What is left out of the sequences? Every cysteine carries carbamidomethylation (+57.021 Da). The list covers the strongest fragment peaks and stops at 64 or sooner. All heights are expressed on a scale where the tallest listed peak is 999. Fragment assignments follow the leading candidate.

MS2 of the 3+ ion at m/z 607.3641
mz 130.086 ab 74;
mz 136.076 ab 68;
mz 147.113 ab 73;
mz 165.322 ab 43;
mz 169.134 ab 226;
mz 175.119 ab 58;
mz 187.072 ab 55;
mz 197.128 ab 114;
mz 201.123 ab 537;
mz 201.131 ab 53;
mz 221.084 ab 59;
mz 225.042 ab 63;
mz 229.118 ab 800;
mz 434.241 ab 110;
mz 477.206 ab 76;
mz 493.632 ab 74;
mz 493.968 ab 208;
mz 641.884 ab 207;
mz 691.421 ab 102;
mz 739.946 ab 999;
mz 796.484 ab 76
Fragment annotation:
y1-17 130.09
y1 147.11
int. PV-28 169.13
int. PV 197.13
a2 201.12
b2 229.12
y3 434.24
y13(3+) 493.63
y11(2+) 641.88
y12(2+) 691.42
y13(2+) 739.95
y14(2+) 796.48
Interpretation: VEIPVLGRPKPTVTWK
Posterior probability: 0.90
Mods: none
Molecular formula: C86H142N22O21
Precursor mass error: -0.8 ppm
Backbone bonds with an ion: 6 of 15
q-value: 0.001
Protein match: Titin (Ttn, A2ASS6)
Residues: 22874-22889
Residues the ladder does not order: V1-E2, L6-V13, T14-W15

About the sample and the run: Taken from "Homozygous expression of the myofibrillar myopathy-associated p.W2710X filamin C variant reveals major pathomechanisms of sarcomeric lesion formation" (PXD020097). This sample is of Mus musculus origin. The study examines homozygous knock-in mice carrying the myofibrillar myopathy-associated filamin C p.W2711X truncation to uncover mechanisms of sarcomeric lesion formation. Type I and type II fibers were laser-microdissected from soleus muscle of homozygous and wild-type mice and compared by label-free spectral-counting proteomics. Experimental condition: material: soleus muscle fiber sarcoplasm, laser-microdissected; extract: tryptic digest. Digestion protease: trypsin. What were the spectra measured on? Q Exactive.